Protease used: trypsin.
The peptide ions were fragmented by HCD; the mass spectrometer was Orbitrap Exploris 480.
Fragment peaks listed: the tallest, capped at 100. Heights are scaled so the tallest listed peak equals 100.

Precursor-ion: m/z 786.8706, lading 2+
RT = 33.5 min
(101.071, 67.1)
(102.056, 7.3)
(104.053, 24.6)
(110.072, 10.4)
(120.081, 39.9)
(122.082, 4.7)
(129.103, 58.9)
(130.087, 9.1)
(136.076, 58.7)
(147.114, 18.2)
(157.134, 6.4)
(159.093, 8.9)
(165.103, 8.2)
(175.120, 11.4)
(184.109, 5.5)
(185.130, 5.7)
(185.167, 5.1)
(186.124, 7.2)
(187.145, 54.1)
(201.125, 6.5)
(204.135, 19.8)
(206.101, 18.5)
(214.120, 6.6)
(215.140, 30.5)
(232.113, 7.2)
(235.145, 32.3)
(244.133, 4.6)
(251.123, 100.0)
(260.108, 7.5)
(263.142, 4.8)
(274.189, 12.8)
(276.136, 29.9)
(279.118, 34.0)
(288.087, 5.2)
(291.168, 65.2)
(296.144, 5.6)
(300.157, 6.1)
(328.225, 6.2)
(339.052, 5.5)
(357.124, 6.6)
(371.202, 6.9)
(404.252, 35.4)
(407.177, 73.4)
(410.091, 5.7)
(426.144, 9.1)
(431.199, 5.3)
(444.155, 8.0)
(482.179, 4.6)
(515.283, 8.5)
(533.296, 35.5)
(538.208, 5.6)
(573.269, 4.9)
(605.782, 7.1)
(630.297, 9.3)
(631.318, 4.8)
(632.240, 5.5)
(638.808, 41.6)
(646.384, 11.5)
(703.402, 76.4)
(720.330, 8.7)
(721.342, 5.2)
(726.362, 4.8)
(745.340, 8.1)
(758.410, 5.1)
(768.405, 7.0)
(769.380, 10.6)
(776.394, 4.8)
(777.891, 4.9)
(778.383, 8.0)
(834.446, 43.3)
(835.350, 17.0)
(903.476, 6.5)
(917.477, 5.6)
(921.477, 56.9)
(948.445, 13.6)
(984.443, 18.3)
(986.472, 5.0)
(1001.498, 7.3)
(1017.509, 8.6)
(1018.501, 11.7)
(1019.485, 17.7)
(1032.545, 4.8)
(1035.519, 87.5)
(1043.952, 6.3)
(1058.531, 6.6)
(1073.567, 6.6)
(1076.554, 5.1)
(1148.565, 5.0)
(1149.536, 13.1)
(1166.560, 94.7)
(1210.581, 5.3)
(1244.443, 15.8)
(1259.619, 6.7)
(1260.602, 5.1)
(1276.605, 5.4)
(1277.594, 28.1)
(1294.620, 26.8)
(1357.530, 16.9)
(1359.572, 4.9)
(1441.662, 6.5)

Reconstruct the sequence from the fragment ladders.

Taking the precursor at m/z 786.8706 with its charge of 2+, we get a neutral mass of 1571.727 Da.

y series from the C-terminal end, starting value H2O + H+ (19.018):
y1 147.114: +128.096 = K
y2 204.135: +57.021 = G
y3 291.168: +87.033 = S
y4 404.252: +113.084 = L/I
y5 533.296: +129.044 = E
y6 646.384: +113.088 = L/I
y7 703.402: +57.018 = G
y8 834.446: +131.044 = M
y9 921.477: +87.031 = S
y10 1035.519: +114.042 = N
y11 1166.560: +131.041 = M
y12 1294.620: +128.060 = Q
From: last y ion; to: whole peptide (MH+); difference: 278.11 = a gap consistent with F + M

Reading from the N-terminal end, the b series starts at a proton (1.007):
b2 279.118: +278.111 = a gap consistent with F + M
b3 407.177: +128.059 = Q

These steps get as far as (278.111 Da)QMNSMGLELSGK, leaving the gaps open. Mass does not tell L from I, so L stands for either.

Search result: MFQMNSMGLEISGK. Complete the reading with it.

278.111 = MF (calculated 278.109)
Calculated mass 1571.715 Da; observed 1571.727 Da.

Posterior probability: 99%
Marked peaks:
- 147.114: y1
- 204.135: y2
- 291.168: y3
- 404.252: y4
- 533.296: y5
- 646.384: y6
- 703.402: y7
- 834.446: y8
- 921.477: y9
- 1035.519: y10
- 1166.560: y11
- 1294.620: y12
- 721.342: y13++
- 279.118: b2
- 407.177: b3
- 129.103: y1-H2O
- 130.087: y1-NH3
- 186.124: y2-H2O
- 515.283: y5-H2O
- 1017.509: y10-H2O
- 1018.501: y10-NH3
- 1149.536: y11-NH3
- 1276.605: y12-H2O
- 1277.594: y12-NH3
- 638.808: y12-H2O++
- 251.123: a2
- 201.125: internal-IS
- 232.113: internal-QM-CO
- 260.108: internal-QM
- 276.136: internal-FQ
- 300.157: internal-GLE
- 431.199: internal-MGLE
- 101.071: imm(Q)
- 102.056: imm(E)
- 104.053: imm(M)
- 120.081: imm(F)